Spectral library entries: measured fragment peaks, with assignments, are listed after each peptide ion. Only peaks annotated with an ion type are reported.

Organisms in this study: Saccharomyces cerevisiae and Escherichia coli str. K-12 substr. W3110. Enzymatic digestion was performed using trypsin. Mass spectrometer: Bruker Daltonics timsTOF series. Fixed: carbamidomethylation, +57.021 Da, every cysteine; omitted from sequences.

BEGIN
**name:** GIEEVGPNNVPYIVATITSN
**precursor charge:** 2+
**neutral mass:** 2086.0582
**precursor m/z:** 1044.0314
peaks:
[321.138, 0.233] <y3>
[429.195, 0.277] <b4>
[434.221, 0.192] <y4>
[500.270, 0.263] <a5>
[528.259, 0.258] <b5>
[557.289, 0.130] <a6>
[585.288, 0.303] <b6>
[606.305, 0.572] <y6>
[705.372, 0.356] <y7>
[964.481, 0.104] <y9-NH3>
[991.482, 0.094] <b10-H2O>
[992.468, 0.268] <b10-NH3>
[1009.495, 0.488] <b10>
[1078.566, 1.000] <y10>
[1269.605, 0.123] <b12>
[1382.686, 0.102] <b13>
[1559.815, 0.201] <y15>
[1635.833, 0.452] <b16-H2O>
[1653.864, 0.208] <b16>
[1748.925, 0.847] <b17-H2O>
[1849.968, 0.392] <b18-H2O>
[1867.990, 0.100] <b18>
[1936.990, 0.512] <b19-H2O>
END
P(correct): 0.99